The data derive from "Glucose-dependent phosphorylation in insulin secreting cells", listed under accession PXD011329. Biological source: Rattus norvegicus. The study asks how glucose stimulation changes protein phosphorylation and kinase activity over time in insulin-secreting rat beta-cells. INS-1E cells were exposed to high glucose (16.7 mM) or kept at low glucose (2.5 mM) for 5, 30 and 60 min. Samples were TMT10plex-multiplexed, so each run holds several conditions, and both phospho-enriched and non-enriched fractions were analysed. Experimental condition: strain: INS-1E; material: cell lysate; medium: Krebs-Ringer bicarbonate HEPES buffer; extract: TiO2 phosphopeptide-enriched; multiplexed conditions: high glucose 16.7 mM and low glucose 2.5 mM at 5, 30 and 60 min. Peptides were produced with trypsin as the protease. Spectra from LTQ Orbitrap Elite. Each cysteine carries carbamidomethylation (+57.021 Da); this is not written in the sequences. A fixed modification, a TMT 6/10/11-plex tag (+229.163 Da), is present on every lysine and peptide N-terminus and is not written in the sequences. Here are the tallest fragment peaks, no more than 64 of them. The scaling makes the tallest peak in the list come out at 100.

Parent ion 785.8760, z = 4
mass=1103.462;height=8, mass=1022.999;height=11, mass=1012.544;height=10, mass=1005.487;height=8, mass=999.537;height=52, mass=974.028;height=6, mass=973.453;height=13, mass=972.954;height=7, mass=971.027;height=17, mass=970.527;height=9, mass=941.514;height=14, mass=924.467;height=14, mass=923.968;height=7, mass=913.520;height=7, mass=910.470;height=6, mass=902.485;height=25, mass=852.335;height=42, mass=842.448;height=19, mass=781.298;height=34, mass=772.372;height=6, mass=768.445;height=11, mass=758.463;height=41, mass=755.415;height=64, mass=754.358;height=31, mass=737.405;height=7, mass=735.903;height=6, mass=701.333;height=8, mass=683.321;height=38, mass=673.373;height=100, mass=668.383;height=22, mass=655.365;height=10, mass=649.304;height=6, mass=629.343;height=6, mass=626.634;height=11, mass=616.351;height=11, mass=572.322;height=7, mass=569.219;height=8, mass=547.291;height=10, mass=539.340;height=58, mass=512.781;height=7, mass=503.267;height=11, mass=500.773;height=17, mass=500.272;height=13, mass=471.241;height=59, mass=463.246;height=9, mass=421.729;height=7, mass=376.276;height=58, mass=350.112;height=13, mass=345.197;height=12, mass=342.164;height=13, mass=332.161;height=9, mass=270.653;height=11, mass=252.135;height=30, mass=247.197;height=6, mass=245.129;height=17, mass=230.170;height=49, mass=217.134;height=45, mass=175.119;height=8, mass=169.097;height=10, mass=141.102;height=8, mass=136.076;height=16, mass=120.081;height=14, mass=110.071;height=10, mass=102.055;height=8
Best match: DGS[+79.9663]PDAPAT[+79.9663]PEKEEVPFSEYK (99%)
Elemental formula: C125[13C]12H211N26[15N]3O50P2
Calculated mass: 3139.4648 Da
Mass error: +3.2 ppm
Order not fixed by the main ion series: G2-S3, P4-D5, P7-T9, P10-V15
Fragment assignments:
* 102.055 = imm(E)
* 120.081 = imm(F)
* 136.076 = imm(Y)
* 141.102 = internal-AP-CO
* 169.097 = internal-AP
* 217.134 = internal-PF-CO
* 230.170 = tag ion
* 245.129 = internal-PF
* 332.161 = internal-PFS
* 345.197 = b1+
* 350.112 = internal-PAT[+79.9663]
* 376.276 = y1+
* 471.241 = b3-H3PO4+
* 500.272 = y6++
* 539.340 = y2+
* 569.219 = b3+
* 616.351 = internal-EKE
* 668.383 = y3+
* 683.321 = b5-H3PO4+
* 737.405 = y4-H2O+
* 754.358 = b6-H3PO4+
* 755.415 = y4+
* 781.298 = b5+
* 842.448 = internal-PEKEE
* 852.335 = b6+
* 902.485 = y5+
* 941.514 = internal-PEKEEV
* 970.527 = y12++
* 971.027 = y12++ iso1
* 972.954 = b14-H3PO4++
* 973.453 = b14-H3PO4++ iso1
* 999.537 = y6+
* 1103.462 = b9-H3PO4+